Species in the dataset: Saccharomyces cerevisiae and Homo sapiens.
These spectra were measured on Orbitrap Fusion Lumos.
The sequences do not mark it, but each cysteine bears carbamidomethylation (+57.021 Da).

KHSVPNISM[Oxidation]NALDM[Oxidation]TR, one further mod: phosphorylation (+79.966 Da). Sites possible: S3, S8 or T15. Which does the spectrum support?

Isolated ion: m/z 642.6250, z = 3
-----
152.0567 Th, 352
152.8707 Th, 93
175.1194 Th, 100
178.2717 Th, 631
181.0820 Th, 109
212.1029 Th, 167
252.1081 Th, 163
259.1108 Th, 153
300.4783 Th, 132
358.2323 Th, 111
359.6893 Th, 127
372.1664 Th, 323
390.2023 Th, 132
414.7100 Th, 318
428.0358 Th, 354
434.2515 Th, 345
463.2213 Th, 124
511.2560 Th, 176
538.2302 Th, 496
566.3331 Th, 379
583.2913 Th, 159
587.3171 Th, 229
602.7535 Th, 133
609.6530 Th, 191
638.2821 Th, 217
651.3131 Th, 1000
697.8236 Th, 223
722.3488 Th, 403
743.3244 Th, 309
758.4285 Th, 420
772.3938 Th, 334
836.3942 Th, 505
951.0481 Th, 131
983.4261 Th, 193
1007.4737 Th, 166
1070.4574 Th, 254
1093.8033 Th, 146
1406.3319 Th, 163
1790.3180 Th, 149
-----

The site of modification is S3; the peptide is KHS[Phospho]VPNISM[Oxidation]NALDM[Oxidation]TR. Placement on S3 fits b6(2+) at 372.1664, y12(2+) at 697.8236 and y9 at 1070.4574; placement on S8 does not. Ion(s) y4 at 538.2302, y5 at 651.3131 and y7 at 836.3942: match for S3, no match for T15.

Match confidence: 0.99
Explained peaks: 175.1194 -> y1, 212.1029 -> y3(2+), 538.2302 -> y4, 651.3131 -> y5, 722.3488 -> y6, 836.3942 -> y7, 983.4261 -> y8, 1070.4574 -> y9, 697.8236 -> y12(2+), 743.3244 -> b6, 372.1664 -> b6(2+), 638.2821 -> b11(2+), 587.3171 -> y5-CH4SO, 772.3938 -> y7-CH4SO, 434.2515 -> b4-H3PO4, 758.4285 -> b7-H3PO4, 463.2213 -> b8-H2O(2+)